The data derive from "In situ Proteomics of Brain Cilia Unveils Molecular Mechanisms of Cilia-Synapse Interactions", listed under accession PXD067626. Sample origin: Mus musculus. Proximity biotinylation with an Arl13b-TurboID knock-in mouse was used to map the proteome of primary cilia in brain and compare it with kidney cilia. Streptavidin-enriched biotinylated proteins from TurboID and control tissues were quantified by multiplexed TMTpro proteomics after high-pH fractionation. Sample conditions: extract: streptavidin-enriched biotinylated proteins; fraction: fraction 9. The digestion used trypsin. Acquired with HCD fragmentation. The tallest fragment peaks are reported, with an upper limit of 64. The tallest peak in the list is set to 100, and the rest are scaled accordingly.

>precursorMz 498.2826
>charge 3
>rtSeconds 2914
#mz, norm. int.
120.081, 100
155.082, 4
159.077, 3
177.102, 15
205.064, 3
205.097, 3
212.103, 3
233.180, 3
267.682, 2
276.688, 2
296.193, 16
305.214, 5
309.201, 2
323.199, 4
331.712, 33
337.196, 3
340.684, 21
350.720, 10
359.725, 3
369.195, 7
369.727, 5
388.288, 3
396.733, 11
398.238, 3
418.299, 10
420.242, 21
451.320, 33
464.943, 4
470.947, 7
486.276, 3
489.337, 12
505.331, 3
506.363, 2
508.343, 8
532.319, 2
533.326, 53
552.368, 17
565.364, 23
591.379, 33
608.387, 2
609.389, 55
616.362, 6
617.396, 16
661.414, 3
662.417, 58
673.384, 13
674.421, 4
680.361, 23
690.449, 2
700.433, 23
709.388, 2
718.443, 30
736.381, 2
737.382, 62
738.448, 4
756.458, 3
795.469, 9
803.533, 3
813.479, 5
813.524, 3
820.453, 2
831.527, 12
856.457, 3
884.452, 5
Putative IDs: {"[TMTpro]-DLM[Oxidation]GFGTK[TMTpro]": "almost certain"}
Mass error: +0.5 ppm
Protein: Serine/threonine-protein kinase mTOR (Mtor, Q9JLN9)
Taxon: Mus musculus
Fragment assignments:
120.081 → Imm-F
159.077 → GT internal
177.102 → GF-CO internal
205.064 → M[Oxidation]G internal
205.097 → GF internal
267.682 → y2-H2O++
276.688 → y2++
296.193 → y3-H2O++
305.214 → tag ion
369.727 → y4-H2O++
398.238 → y5-H2O++
420.242 → b1
451.320 → y1
505.331 → a2
533.326 → b2
552.368 → y2
591.379 → y3-H2O
609.389 → y3
616.362 → b3-CH4SO
673.384 → b4-CH4SO
680.361 → b3
709.388 → a4
737.382 → b4
738.448 → y4-H2O
756.458 → y4
795.469 → y5-H2O
813.479 → y5
820.453 → b5-CH4SO
856.457 → a5
884.452 → b5